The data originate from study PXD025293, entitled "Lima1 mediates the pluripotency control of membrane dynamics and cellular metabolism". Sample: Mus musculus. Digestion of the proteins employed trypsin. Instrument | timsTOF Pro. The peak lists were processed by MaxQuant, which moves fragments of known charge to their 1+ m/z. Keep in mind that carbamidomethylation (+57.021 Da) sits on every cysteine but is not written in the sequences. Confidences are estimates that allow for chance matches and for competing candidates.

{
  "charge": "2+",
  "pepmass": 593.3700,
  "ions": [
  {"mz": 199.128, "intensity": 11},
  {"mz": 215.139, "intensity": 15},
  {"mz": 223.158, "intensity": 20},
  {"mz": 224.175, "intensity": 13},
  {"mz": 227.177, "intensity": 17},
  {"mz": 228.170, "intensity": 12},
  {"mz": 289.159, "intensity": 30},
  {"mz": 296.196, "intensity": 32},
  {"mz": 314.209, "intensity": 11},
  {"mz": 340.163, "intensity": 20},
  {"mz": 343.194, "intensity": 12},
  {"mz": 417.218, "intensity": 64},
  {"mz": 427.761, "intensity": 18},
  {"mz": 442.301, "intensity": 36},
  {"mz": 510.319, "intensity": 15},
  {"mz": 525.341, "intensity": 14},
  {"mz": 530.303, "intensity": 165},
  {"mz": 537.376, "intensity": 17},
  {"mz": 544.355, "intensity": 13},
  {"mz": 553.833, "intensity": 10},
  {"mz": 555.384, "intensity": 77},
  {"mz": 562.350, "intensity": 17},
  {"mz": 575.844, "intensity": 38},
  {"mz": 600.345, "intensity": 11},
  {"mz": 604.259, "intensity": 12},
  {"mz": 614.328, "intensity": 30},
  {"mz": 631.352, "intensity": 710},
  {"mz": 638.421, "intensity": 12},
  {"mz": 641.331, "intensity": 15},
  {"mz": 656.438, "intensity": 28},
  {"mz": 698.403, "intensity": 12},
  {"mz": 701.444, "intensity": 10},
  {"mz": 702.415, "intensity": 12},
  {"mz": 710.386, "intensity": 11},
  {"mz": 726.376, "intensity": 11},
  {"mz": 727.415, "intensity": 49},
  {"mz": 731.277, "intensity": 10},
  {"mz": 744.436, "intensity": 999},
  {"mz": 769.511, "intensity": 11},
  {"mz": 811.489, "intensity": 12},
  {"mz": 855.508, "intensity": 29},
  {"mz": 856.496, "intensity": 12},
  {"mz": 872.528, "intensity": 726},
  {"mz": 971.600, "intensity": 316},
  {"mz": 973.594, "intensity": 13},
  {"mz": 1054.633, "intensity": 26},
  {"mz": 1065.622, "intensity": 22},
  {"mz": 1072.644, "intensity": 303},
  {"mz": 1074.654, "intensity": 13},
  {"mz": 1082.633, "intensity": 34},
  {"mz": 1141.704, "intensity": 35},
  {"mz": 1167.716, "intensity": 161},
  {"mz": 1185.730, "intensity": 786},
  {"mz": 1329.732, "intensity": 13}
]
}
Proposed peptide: ITVKLTIQNR, probability 50%; else ITVKITLQNR, probability 50%
Mass alone cannot separate the I and L versions.
Assigned peaks (top candidate): y2 289.159; y3 417.218; y4 530.303; y5 631.352; y6 744.436; y7 872.528; y8 971.600; y9 1072.644; b2 215.139; b3 314.209; b4 442.301; b5 555.384; b6 656.438; b7 769.511; y5-NH3 614.328; y6-NH3 727.415; y7-NH3 855.508; y7-H2O++ 427.761; y9-H2O 1054.633; b3-H2O 296.196; b5-H2O 537.376; b6-H2O 638.421; precursor 1185.730; int(VK) 228.170; int(TIQ) 343.194